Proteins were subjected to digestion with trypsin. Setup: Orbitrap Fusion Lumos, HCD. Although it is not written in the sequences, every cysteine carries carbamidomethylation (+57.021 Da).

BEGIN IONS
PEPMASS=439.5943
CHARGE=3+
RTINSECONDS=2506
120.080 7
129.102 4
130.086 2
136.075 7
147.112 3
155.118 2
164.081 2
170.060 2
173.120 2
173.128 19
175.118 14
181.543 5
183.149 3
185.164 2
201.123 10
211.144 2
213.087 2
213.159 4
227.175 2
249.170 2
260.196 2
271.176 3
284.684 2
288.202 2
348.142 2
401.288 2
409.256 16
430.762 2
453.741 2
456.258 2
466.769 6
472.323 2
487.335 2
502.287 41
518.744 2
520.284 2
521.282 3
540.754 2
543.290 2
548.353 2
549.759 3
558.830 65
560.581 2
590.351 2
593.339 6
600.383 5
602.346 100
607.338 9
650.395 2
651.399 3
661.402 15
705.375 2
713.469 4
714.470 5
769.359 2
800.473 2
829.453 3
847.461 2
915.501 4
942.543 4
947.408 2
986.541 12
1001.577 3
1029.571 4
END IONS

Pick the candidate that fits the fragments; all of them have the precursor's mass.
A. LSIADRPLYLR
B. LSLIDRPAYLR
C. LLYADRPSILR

Option: A; peptide: LSIADRPLYLR. Ion types: b and y; matched: 10 for A, 7 for B and 7 for C.

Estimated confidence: very high
Labelled peaks:
175.118 y1
288.202 y2
661.402 y5
409.256 y6^2
466.769 y7^2
502.287 y8^2
558.830 y9^2
602.346 y10^2
201.123 b2
1029.571 b9
271.176 y2-17
800.473 y6-17
915.501 y7-17
986.541 y8-17
593.339 y10-18^2
173.128 a2
1001.577 a9
183.149 int. PL-28
211.144 int. PL
456.258 int. IADR
136.075 imm(Y)